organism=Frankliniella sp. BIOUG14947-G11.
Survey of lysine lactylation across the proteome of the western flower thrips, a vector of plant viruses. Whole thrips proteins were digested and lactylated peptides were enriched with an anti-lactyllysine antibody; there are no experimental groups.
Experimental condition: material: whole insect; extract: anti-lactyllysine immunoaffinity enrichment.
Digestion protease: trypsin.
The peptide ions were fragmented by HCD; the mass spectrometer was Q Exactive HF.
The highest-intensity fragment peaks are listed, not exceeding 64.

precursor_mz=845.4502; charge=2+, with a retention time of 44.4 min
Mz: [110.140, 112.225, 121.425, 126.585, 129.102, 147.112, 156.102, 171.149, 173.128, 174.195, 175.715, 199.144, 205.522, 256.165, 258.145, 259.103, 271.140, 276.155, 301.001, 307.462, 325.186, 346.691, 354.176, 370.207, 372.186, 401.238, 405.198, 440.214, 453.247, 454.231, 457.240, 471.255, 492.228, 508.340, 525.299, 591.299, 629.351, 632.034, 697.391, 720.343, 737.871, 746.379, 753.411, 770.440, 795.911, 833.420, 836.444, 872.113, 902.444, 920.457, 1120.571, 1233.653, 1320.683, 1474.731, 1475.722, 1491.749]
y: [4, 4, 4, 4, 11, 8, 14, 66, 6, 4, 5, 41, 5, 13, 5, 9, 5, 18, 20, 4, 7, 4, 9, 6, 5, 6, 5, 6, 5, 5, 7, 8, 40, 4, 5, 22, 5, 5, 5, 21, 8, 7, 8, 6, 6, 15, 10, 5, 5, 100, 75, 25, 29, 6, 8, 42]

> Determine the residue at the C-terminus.
Lysine, i.e. K.

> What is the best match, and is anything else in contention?
VVGNSLK[+72.0211]SLEVSEEK [90%]

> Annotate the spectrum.
129.102	y1-H2O
147.112	y1
171.149	a2
199.144	b2
256.165	b3
258.145	y2-H2O
259.103	internal GNS
271.140	internal VGN
276.155	y2
370.207	b4
372.186	internal GNSL
401.238	internal SLK[+72.0211]
405.198	y3
440.214	b5-NH3
457.240	b5
492.228	y4
591.299	y5
720.343	y6
737.871	y13-NH3^2
746.379	y13^2
753.411	b7-NH3
770.440	b7
795.911	y14^2
833.420	y7
836.444	prec-H2O^2
902.444	y8-H2O
920.457	y8
1120.571	y9
1233.653	y10
1320.683	y11
1474.731	y13-NH3
1475.722	y13-NH3 iso1
1491.749	y13

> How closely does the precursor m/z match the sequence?
Compared with the calculated m/z (845.4489), the error amounts to +1.5 ppm.

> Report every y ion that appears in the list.
y1, y2, y3, y4, y5, y6, y7, y8, y9, y10, y11, y13 and y14.